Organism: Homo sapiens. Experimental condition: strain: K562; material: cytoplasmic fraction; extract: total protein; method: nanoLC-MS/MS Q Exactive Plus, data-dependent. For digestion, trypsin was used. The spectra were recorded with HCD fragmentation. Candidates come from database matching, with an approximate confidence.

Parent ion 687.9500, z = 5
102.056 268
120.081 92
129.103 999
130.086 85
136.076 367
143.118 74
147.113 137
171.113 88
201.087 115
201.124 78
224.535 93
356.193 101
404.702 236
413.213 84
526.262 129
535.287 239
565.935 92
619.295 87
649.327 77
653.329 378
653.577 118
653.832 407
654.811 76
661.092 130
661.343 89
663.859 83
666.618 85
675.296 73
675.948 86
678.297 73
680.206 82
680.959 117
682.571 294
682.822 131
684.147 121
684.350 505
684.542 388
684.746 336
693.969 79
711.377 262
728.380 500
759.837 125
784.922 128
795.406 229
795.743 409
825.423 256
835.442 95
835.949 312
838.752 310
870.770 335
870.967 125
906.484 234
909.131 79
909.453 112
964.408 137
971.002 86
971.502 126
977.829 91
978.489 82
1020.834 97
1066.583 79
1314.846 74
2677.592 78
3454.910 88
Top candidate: RPKEAENPEGEEKEAATLEVERPLPMEVEK selected as M+1
Posterior probability: 90%
Modified residues: none; Formula: C146H240N40O53S; Explained intensity: 54%; Protein match: Hepatoma-derived growth factor (HDGF, P51858)
Assignments: 147.11 = y1 | 663.86 = y11++ | 728.38 = y12++ | 784.92 = y13++ | 835.44 = y14++ | 870.97 = y15++ | 906.48 = y16++ | 971.00 = y17++ | 795.41 = y21+++ | 870.77 = y23+++ | 711.38 = b6 | 356.19 = b6++ | 825.42 = b7 | 413.21 = b7++ | 526.26 = b9++ | 619.30 = b11++ | 977.83 = b26+++ | 1020.83 = b27+++ | 129.10 = y1-H2O | 130.09 = y1-NH3 | 404.70 = b7-NH3++ | 675.30 = b12-NH3++ | 684.15 = p-H2O^5 | 684.35 = p-NH3^5 | 102.06 = Imm-E | 795.74 = y21+++ M+1 | 835.95 = y14++ M+1 | 971.50 = y17++ M+1